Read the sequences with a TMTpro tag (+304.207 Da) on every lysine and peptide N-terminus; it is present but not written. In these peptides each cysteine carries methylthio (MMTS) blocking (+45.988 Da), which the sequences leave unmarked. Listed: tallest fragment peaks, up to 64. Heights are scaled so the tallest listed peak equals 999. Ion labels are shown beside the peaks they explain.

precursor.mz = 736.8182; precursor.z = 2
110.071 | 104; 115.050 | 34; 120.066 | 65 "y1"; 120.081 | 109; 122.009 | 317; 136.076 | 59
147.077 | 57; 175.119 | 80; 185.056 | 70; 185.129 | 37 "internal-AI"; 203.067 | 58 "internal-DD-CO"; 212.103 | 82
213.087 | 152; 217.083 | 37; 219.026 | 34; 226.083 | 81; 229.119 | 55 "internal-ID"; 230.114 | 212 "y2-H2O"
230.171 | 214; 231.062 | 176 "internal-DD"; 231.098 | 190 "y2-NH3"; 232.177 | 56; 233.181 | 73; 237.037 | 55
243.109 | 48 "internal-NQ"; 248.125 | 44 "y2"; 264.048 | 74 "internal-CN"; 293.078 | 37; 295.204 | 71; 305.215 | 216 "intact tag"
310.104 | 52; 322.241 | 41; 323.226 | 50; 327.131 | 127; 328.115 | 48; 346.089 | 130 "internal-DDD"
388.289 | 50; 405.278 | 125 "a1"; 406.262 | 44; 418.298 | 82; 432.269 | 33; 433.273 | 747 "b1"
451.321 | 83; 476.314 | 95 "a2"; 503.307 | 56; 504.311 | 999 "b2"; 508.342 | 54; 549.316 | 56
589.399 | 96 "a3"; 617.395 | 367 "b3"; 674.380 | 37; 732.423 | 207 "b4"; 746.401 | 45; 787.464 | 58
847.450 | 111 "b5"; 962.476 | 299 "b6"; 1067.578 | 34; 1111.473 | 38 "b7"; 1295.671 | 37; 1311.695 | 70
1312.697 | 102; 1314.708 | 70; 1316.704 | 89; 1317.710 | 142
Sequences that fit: {"QAIDDDCNQT": 0.99}
Modified residues: only the fixed ones
Calculated monoisotopic mass: 1471.6244 Da
Precursor error: -1.7 ppm
Matched intensity: 58%
Bonds covered: 9 of 9
Protein match: Electron transfer flavoprotein subunit beta (ETFB, P38117)
Residues: 125-134
Organism: Homo sapiens
Cleavage: one end was not made by the enzyme
Residues whose order the peaks leave open: none

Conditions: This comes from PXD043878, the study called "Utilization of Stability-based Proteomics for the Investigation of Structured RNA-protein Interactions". The sample is from Homo sapiens. Conditions of this sample: strain: LNCaP; material: nuclear lysate. Digestion enzyme: trypsin. Spectra were recorded on Orbitrap Exploris 480 using HCD fragmentation.